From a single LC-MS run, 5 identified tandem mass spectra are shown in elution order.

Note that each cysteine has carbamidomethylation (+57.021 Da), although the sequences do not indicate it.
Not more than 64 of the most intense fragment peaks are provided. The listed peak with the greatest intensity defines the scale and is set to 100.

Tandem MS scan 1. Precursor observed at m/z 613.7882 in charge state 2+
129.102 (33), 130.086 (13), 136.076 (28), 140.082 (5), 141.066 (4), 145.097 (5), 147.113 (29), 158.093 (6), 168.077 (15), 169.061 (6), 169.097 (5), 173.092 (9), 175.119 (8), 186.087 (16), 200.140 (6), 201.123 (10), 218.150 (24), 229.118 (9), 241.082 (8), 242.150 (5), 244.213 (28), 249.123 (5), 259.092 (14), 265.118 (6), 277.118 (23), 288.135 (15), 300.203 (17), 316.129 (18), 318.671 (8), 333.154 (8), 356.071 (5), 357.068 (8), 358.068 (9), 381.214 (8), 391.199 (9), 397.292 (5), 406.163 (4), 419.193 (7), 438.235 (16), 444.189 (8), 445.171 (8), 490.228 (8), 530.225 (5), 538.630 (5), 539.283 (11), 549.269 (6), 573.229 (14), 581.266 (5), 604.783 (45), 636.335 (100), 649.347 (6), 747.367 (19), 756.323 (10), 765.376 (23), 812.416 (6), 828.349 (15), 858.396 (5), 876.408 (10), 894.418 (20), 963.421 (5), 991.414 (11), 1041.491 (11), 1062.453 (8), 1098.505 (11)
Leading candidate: QGFEEPTGYAK
How sure: 99%
Mods: none; Elemental formula: C55H79N13O19; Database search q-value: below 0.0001
Assignments: 129.102 = y(1)-H2O, 130.086 = y(1)-NH3, 136.076 = imm. Y, 147.113 = y(1), 158.093 = a(2), 168.077 = b(2)-H2O, 169.061 = b(2)-NH3, 186.087 = b(2), 200.140 = y(2)-H2O, 201.123 = y(2)-NH3, 218.150 = y(2), 241.082 = int. EE-H2O, 249.123 = int. FE-CO, 259.092 = int. EE, 277.118 = int. FE, 316.129 = b(3)-NH3, 318.671 = y(6) 2+, 333.154 = b(3), 381.214 = y(3), 406.163 = int. FEE, 419.193 = int. PTGY, 438.235 = y(4), 444.189 = b(4)-H2O, 445.171 = b(4)-NH3, 490.228 = int. PTGYA, 539.283 = y(5), 573.229 = b(5)-H2O, 604.783 = precursor-H2O 2+, 636.335 = y(6), 747.367 = y(7)-H2O, 765.376 = y(7), 828.349 = b(8)-H2O, 876.408 = y(8)-H2O, 894.418 = y(8), 991.414 = b(9)-H2O, 1041.491 = y(9), 1062.453 = b(10)-H2O, 1098.505 = y(10)

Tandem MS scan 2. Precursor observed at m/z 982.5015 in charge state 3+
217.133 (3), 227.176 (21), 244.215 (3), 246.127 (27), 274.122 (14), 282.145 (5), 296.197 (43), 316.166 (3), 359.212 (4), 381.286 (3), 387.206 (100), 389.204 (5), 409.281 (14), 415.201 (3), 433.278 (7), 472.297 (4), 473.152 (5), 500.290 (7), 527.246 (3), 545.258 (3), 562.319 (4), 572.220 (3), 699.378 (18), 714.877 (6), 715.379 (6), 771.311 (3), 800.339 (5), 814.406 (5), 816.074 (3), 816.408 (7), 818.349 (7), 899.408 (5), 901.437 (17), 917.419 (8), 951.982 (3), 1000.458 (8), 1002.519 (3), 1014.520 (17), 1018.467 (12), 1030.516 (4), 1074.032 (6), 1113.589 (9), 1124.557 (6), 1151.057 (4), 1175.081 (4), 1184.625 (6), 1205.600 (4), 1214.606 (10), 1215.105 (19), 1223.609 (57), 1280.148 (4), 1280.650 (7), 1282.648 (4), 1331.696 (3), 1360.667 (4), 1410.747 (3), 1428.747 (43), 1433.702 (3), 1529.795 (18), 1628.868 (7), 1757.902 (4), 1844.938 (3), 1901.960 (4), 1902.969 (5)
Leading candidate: LICIPTTSGTGSEVTPFAVISDHETGKK
How sure: 99%
Mods: only the fixed ones; Elemental formula: C128H209N33O44S; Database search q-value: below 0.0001
Assignments: 227.176 = b(2), 246.127 = int. IC-CO, 274.122 = int. IC, 316.166 = int. PFA, 359.212 = a(3), 387.206 = b(3), 433.278 = y(4), 472.297 = a(4), 500.290 = b(4), 545.258 = int. PTTSGT, 562.319 = y(5), 699.378 = y(6), 714.877 = y(13) 2+, 715.379 = y(13) 2+ 13C, 814.406 = y(7), 901.437 = y(8), 1014.520 = y(9), 1030.516 = y(20) 2+, 1074.032 = y(21) 2+, 1113.589 = y(10), 1124.557 = y(22) 2+, 1175.081 = y(23) 2+, 1184.625 = y(11), 1214.606 = y(24)-H2O 2+, 1215.105 = y(24)-NH3 2+, 1223.609 = y(24) 2+, 1280.148 = y(25) 2+, 1280.650 = y(25) 2+ 13C, 1331.696 = y(12), 1410.747 = y(13)-H2O, 1428.747 = y(13), 1529.795 = y(14), 1628.868 = y(15), 1757.902 = y(16), 1844.938 = y(17), 1901.960 = y(18), 1902.969 = y(18) 13C

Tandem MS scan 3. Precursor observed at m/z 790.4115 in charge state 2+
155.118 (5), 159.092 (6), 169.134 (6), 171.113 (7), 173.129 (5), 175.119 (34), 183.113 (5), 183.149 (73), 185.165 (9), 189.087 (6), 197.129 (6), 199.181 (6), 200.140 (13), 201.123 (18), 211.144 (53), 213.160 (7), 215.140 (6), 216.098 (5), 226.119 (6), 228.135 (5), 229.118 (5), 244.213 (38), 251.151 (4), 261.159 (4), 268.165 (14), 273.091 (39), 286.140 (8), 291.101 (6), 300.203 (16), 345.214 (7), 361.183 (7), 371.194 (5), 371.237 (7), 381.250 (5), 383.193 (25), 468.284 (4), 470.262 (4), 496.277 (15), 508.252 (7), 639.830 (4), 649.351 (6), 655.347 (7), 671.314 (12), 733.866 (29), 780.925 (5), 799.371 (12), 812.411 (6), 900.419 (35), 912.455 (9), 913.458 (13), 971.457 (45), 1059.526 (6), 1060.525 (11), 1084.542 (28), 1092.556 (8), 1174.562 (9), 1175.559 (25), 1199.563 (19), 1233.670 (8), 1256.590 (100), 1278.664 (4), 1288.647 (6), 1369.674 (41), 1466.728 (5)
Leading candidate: LPIGDLATQYFADR
How sure: 99%
Mods: none; Elemental formula: C72H110N18O22; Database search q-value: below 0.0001
Assignments: 171.113 = int. IG, 175.119 = y(1), 183.149 = a(2), 201.123 = int. DL-CO, 211.144 = b(2), 229.118 = int. DL, 268.165 = int. PIG, 286.140 = int. IGD, 361.183 = y(3), 381.250 = b(4), 383.193 = int. PIGD, 468.284 = a(5), 496.277 = b(5), 508.252 = y(4), 671.314 = y(5), 733.866 = y(13) 2+, 799.371 = y(6), 900.419 = y(7), 971.457 = y(8), 1084.542 = y(9), 1199.563 = y(10), 1256.590 = y(11), 1369.674 = y(12), 1466.728 = y(13)

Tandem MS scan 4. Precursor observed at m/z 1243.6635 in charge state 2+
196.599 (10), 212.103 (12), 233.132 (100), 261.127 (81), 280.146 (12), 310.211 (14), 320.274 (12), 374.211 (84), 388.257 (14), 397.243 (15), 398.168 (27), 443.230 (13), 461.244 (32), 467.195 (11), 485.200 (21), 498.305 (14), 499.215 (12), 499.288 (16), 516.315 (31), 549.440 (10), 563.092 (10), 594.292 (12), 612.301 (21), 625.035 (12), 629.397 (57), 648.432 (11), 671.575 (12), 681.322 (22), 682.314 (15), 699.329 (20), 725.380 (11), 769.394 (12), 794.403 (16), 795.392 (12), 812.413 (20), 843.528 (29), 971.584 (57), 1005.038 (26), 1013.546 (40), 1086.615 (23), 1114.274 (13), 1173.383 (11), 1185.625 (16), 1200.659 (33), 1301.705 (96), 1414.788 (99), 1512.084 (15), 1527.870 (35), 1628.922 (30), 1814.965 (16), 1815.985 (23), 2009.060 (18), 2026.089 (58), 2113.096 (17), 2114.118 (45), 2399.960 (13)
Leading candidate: M[Oxidation]IISPNGETIITNDGATIIQQLK
How sure: 99%
Mods: oxidation on M1; Elemental formula: C107H184N28O37S; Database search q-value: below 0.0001
Assignments: 212.103 = int. PN, 233.132 = a(2), 261.127 = b(2), 310.211 = b(3)-CH4SO, 374.211 = b(3), 388.257 = y(3), 397.243 = b(4)-CH4SO, 398.168 = int. PNGE, 443.230 = b(4)-H2O, 461.244 = b(4), 498.305 = y(4)-H2O, 499.215 = int. PNGET, 499.288 = y(4)-NH3, 516.315 = y(4), 612.301 = int. PNGETI, 629.397 = y(5), 794.403 = b(8)-CH4SO, 843.528 = y(7), 971.584 = y(9), 1005.038 = y(19)-NH3 2+, 1013.546 = y(19) 2+, 1086.615 = y(10), 1185.625 = b(11), 1200.659 = y(11), 1301.705 = y(12), 1414.788 = y(13), 1527.870 = y(14), 1628.922 = y(15), 1814.965 = y(17), 2009.060 = y(19)-NH3, 2026.089 = y(19), 2113.096 = y(20)

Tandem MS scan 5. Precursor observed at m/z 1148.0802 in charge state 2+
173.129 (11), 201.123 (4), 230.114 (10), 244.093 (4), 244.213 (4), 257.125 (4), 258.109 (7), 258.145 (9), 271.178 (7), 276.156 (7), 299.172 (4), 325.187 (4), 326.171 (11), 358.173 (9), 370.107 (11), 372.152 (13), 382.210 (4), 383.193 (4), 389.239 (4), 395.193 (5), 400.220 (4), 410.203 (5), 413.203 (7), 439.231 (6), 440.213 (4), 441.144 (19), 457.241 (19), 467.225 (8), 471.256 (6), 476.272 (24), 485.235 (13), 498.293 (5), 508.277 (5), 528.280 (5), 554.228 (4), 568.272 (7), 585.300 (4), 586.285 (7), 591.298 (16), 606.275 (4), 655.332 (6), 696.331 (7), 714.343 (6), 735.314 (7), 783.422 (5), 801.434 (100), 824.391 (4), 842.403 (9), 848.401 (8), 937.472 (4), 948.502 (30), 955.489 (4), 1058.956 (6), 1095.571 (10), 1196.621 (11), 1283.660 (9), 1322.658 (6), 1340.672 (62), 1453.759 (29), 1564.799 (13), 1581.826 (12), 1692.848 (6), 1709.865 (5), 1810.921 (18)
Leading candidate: GEAGGITQQIGSTFFPLDSIEK
How sure: 99%
Mods: none; Elemental formula: C102H159N25O35; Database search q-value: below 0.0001
Assignments: 173.129 = int. SI-CO, 201.123 = int. SI, 230.114 = a(3), 257.125 = int. QQ, 258.109 = b(3), 258.145 = y(2)-H2O, 276.156 = y(2), 299.172 = int. QIG, 326.171 = int. PLD, 358.173 = int. TQQ, 372.152 = b(5), 389.239 = y(3), 400.220 = int. GITQ, 413.203 = int. PLDS, 457.241 = a(6), 467.225 = b(6)-H2O, 471.256 = int. ITQQ, 476.272 = y(4), 485.235 = b(6), 568.272 = b(7)-H2O, 586.285 = b(7), 591.298 = y(5), 655.332 = int. PLDSIE, 696.331 = b(8)-H2O, 714.343 = b(8), 783.422 = y(7)-H2O, 801.434 = y(7), 824.391 = b(9)-H2O, 842.403 = b(9), 937.472 = b(10)-H2O, 948.502 = y(8), 955.489 = b(10), 1095.571 = y(9), 1196.621 = y(10), 1283.660 = y(11), 1322.658 = y(12)-H2O, 1340.672 = y(12), 1453.759 = y(13), 1564.799 = y(14)-NH3, 1581.826 = y(14), 1692.848 = y(15)-NH3, 1709.865 = y(15), 1810.921 = y(16)

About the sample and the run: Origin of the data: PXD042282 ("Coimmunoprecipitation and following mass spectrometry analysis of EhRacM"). Sample organism: Entamoeba histolytica HM-1:IMSS. Experimental condition: strain: HM-1:IMSS; material: trophozoites; genotype: HA-EhRacM overexpression; treatment: DSP crosslinking; medium: BIS medium; extract: anti-HA co-immunoprecipitation eluate. Cleavage enzyme: trypsin. Run on Orbitrap Fusion Lumos.